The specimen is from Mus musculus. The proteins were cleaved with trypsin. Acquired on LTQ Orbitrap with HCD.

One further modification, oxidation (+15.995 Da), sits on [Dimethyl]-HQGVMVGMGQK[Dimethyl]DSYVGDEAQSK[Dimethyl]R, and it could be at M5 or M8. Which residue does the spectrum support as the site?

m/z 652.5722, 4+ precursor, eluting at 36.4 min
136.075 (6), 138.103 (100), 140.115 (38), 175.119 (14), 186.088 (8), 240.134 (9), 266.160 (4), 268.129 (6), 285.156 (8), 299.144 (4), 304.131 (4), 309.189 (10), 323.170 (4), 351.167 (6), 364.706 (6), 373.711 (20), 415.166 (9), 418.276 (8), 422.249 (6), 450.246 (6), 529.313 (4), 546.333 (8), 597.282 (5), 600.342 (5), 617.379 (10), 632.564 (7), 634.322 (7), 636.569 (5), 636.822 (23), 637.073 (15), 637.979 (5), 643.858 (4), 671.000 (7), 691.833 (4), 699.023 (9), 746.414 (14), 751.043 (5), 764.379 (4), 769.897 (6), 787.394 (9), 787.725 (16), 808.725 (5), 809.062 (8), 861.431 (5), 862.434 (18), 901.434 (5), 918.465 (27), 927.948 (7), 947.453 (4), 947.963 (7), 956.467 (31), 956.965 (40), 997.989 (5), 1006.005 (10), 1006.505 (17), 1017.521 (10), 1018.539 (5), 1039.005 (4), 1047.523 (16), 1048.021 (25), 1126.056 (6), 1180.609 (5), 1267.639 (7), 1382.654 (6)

The fragment evidence, y16 2+ at 927.948, y17 2+ at 956.467 and y18 2+ at 1006.005, agrees with M5 but not with M8. Modification site M5, peptide [Dimethyl]-HQGVM[Oxidation]VGMGQK[Dimethyl]DSYVGDEAQSK[Dimethyl]R.

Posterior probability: 0.90
Peak labels: y1 175.119 | y3 418.276 | y4 546.333 | y5 617.379 | y5 2+ 309.189 | y6 746.414 | y6 2+ 373.711 | y7 861.431 | y8 918.465 | y9 1017.521 | y10 1180.609 | y11 1267.639 | y11 2+ 634.322 | y12 1382.654 | y12 2+ 691.833 | y13 2+ 769.897 | y15 2+ 862.434 | y16 2+ 927.948 | y17 2+ 956.467 | y17 3+ 637.979 | y18 2+ 1006.005 | y18 3+ 671.000 | b4 450.246 | b5 597.282 | b5 2+ 299.144 | y4-NH3 529.313 | y5-NH3 600.342 | y6-H2O 2+ 364.706 | y8-NH3 901.434 | y17-H2O 2+ 947.453 | y17-NH3 2+ 947.963 | a1 138.103 | a2 266.160 | a4 422.249 | precursor-CH4SO 4+ 636.569 | internal QG 186.088 | internal QGV 285.156 | internal GVM[Oxidation] 304.131 | imm(Y) 136.075 | y17 2+ iso1 956.965 | y18 2+ iso1 1006.505